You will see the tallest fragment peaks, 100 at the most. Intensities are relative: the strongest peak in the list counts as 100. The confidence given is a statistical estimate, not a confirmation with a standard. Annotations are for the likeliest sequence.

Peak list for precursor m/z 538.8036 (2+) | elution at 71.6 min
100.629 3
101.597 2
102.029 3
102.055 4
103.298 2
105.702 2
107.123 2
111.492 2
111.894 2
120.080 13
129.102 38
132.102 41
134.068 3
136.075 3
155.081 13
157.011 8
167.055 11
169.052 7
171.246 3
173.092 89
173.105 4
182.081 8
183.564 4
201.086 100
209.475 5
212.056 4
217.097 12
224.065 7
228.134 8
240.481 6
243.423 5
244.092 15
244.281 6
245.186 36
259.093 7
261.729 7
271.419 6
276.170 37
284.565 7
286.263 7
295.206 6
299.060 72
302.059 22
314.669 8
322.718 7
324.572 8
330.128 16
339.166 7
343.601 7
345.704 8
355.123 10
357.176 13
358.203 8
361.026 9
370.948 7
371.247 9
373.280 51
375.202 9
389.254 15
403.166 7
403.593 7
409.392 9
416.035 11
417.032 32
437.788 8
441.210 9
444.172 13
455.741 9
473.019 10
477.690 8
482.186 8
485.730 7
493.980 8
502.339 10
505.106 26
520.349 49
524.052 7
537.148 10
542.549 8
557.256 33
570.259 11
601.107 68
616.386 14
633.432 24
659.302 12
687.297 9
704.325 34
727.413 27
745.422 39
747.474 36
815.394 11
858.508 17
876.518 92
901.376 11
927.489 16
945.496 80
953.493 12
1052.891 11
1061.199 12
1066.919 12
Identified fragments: 102.055 is imm. E; 120.080 is imm. F; 132.102 is y(1); 173.092 is a(2); 201.086 is b(2); 228.134 is int NL; 244.092 is int EN; 245.186 is y(2); 259.093 is int EE; 276.170 is int FK; 330.128 is b(3); 339.166 is int ENL-18; 357.176 is int ENL; 373.280 is y(3); 375.202 is int NLF; 389.254 is int LFK; 444.172 is b(4); 502.339 is y(4)-18; 520.349 is y(4); 557.256 is b(5); 633.432 is y(5); 687.297 is b(6)-17; 704.325 is b(6); 747.474 is y(6); 815.394 is b(7)-17; 858.508 is y(7)-18; 876.518 is y(7); 927.489 is b(8)-18; 945.496 is b(8)
Rank 1: AEENLFKLI
Reliability: almost certain, 99%
Mods: none | Calculated mass: 1075.5914 Da | Precursor mass error: +1.2 ppm | Share of listed intensity explained: 53% | Cleavages seen: 7 of 8 | Order not fixed by the main ion series: A1-E2

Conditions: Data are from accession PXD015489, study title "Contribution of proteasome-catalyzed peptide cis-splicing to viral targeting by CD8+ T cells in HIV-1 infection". The sample derives from Homo sapiens. Sample conditions: strain: C8166; material: T cell line cells; treatment: HIV-1 IIIB infection; extract: HLA class I-bound peptides (W6/32 immunoprecipitation). No digest: the peptides were measured without adding a protease. Instrument: Orbitrap Fusion Lumos.